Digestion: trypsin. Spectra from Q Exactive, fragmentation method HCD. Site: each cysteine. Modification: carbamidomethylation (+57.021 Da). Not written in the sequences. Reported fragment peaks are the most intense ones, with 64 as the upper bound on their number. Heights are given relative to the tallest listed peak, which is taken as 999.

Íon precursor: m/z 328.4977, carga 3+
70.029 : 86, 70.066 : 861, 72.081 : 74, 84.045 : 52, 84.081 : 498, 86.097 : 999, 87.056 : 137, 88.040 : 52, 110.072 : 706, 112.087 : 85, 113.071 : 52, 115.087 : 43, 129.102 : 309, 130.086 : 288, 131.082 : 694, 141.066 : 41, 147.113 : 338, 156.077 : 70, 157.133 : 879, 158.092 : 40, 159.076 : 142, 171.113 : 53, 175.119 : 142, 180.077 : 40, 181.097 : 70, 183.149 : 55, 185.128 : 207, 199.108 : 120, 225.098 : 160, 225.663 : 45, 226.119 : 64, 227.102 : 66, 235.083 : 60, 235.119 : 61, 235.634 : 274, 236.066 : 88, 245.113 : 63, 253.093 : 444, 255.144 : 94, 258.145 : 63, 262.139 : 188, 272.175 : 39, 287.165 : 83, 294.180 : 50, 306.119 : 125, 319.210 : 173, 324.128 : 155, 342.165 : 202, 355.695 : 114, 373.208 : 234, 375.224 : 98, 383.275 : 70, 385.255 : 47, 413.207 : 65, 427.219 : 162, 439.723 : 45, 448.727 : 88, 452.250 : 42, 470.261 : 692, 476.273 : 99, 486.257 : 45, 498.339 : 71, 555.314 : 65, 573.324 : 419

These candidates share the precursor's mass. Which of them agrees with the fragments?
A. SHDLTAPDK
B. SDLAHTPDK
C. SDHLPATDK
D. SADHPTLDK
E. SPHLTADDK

Answer: D
Tally of matched b and y ions: 4 for A, 3 for B, 3 for C, 10 for D and 3 for E.

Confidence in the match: 0.99
Explained peaks: 70.066 Imm-P | 84.081 Imm-K-NH3 | 86.097 Imm-L/I | 88.040 Imm-D | 110.072 Imm-H | 129.102 y1-H2O | 130.086 y1-NH3 | 131.082 a2 | 141.066 b2-H2O | 147.113 y1 | 159.076 b2 | 171.113 internal PT-CO | 181.097 internal PT-H2O | 199.108 internal PT | 225.098 internal DH-CO | 235.119 internal HP | 245.113 y2-NH3 | 253.093 internal DH | 262.139 y2 | 287.165 y5++ | 324.128 internal ADH | 355.695 y6++ | 375.224 y3 | 413.207 y7++ | 427.219 internal PTLD | 439.723 y8-H2O++ | 448.727 y8++ | 476.273 y4 | 555.314 y5-H2O | 573.324 y5